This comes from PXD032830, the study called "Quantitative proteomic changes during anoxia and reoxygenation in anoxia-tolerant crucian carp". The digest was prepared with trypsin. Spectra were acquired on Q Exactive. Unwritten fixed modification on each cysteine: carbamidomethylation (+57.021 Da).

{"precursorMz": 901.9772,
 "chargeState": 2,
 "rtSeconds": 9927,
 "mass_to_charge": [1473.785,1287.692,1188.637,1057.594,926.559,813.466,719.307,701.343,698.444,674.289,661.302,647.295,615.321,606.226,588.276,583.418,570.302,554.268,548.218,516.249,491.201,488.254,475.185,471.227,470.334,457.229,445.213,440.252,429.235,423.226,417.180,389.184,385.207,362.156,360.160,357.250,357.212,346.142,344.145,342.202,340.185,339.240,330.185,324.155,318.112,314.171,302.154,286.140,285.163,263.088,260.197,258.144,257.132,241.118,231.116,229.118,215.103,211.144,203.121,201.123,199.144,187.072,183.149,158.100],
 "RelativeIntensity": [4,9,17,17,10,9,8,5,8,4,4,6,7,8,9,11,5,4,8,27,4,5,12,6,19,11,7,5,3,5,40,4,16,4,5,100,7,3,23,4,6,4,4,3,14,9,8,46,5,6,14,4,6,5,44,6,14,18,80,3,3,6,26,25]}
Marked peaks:
260.197	y2 +LK
357.250	y3 +P
470.334	y4 +L
583.418	y5 +L
698.444	y6 +D
813.466	y7 +D
926.559	y8 +L
1057.594	y9 +M
1188.637	y10 +M
231.116	b2 +MV
330.185	b3 +V
445.213	b4 +D
516.249	b5 +A
615.321	b6 +V
339.240	y3-18
203.121	a2
488.254	a5
183.149	int(LP-28)
187.072	int(DA)
199.144	int(VV)
201.123	int(LD-28)
211.144	int(LP)
215.103	int(VD)
229.118	int(LD)
263.088	int(MM)
286.140	int(VDA)
302.154	int(AVM)
314.171	int(VVD)
342.202	int(DLL)
344.145	int(LDD)
360.160	int(MLD)
362.156	int(VMM)
385.207	int(VVDA)
417.180	int(DAVM)
457.229	int(LDDL)
475.185	int(MLDD)
491.201	int(MMLD)
Suggested sequence: MVVDAVMMLDDLLPLK [near certain, 99%]
Chemical formula: C80H139N17O23S3
Share of listed intensity explained: 79%
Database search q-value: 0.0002